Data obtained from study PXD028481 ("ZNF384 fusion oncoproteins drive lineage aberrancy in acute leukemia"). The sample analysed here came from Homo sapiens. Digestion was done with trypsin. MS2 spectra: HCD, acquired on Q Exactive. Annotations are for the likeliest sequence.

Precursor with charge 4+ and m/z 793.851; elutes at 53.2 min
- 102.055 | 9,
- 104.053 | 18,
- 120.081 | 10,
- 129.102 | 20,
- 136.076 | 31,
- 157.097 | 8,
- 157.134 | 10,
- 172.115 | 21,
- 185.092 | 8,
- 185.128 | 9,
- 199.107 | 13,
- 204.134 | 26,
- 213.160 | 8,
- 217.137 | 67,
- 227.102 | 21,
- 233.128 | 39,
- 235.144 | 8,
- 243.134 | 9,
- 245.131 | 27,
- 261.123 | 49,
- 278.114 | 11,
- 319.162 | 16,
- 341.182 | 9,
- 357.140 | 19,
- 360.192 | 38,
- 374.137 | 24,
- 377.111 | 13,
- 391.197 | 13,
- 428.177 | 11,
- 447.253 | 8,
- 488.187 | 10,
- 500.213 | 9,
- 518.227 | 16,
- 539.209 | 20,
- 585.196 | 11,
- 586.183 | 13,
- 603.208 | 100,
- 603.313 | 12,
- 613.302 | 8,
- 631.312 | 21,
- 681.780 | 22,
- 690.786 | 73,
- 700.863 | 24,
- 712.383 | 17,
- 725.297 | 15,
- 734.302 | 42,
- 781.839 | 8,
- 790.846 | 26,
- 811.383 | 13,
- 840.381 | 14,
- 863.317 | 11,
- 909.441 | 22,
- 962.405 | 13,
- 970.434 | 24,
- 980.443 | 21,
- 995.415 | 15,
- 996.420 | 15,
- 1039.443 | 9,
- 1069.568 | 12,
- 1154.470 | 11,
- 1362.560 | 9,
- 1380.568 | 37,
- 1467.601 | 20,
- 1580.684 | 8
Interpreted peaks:
204.134 y2 +GK
319.162 y3 +D
447.253 y4 +K
1039.443 y9
1154.470 y10 +D
1380.568 y12 +PE
690.786 y12^2
1467.601 y13 +S
734.302 y13^2
1580.684 y14 +L
790.846 y14^2
840.381 y15^2 +V
970.434 y17^2 +PY
245.131 b2 +ML
518.227 b5 +ESG
631.312 b6 +L
129.102 y1-H2O
1362.560 y12-H2O
681.780 y12-H2O^2
725.297 y13-H2O^2
781.839 y14-H2O^2
500.213 b5-H2O
613.302 b6-H2O
217.137 a2
603.313 a6
157.097 internal SP-CO
185.092 internal SP
199.107 internal PE-CO
213.160 internal VL
227.102 internal PE
233.128 internal PY-CO
243.134 internal LE
261.123 internal PY
360.192 internal PYV
374.137 internal PEM[Oxidation]
377.111 internal M[Oxidation]ND
603.208 internal PEM[Oxidation]ND
102.055 imm(E)
104.053 imm(M)
136.076 imm(Y)
Call: MLESGLPEM[Oxidation]NDPYVLSPEDD[Dehydrated]DDHQKDGK (25%); MLESGLPEM[Oxidation]NDPYVLSPEDDD[Dehydrated]DHQKDGK (25%); MLESGLPEM[Oxidation]NDPYVLSPEDDDD[Dehydrated]HQKDGK (25%); MLESGLPEM[Oxidation]NDPYVLSPED[Dehydrated]DDDHQKDGK (5%)
The fragments leave the site open.
Protein's organism: Homo sapiens